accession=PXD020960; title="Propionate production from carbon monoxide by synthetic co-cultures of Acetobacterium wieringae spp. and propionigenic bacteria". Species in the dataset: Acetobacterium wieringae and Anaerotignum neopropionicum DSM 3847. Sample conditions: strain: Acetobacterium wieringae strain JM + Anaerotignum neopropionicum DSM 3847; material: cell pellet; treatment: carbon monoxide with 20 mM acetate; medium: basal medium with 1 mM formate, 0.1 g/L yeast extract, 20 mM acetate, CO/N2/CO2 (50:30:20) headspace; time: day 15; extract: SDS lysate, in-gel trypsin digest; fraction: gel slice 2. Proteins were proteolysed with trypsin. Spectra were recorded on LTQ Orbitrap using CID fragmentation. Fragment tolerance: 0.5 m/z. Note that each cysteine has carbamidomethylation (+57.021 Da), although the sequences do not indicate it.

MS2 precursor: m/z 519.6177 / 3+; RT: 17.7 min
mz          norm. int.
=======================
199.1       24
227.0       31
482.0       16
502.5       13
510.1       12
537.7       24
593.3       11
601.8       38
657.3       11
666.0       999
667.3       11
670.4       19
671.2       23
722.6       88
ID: ILGAQAVGQEGTEKR
How sure: 90%
Chemical formula: C65H113N21O23
Share of listed intensity explained: 91%
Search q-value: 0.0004
Neutral mass: 1555.831 Da
Peak identities:
* 199.1 = a_2+
* 227.0 = b_2+
* 537.7 = y_10++
* 601.8 = y_11++
* 666.0 = y_13++
* 722.6 = y_14++